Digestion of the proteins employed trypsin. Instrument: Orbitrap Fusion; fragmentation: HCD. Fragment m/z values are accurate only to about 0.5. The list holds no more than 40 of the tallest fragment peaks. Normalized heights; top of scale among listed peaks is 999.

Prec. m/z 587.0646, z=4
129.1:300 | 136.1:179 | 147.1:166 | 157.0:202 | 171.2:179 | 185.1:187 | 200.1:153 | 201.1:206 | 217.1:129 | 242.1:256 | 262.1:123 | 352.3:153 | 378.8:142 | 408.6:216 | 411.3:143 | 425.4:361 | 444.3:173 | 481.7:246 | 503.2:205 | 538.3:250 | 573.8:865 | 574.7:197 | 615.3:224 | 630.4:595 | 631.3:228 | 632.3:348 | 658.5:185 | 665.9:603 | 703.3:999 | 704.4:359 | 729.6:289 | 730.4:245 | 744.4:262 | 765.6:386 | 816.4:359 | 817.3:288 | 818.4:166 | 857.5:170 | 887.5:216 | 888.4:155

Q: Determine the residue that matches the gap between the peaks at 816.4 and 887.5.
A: The gap is 71.1, which matches alanine (A), residue mass 71.0.

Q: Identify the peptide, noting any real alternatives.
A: HSFNEPHILAIAQAIAEERAK, 99%

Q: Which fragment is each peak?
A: 147.1 is y1 | 503.2 is y4 | 632.3 is y5 | 703.3 is y6 | 352.3 is y6++ | 816.4 is y7 | 887.5 is y8 | 425.4 is b7++ | 481.7 is b8++ | 538.3 is b9++ | 573.8 is b10++ | 630.4 is b11++ | 665.9 is b12++ | 765.6 is b14++ | 129.1 is y1-H2O | 200.1 is y2-H2O | 444.3 is y8++ or b12+++ | 704.4 is y6 M+1 | 888.4 is y8 M+1

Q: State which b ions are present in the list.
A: b7, b8, b9, b10, b11, b12 and b14.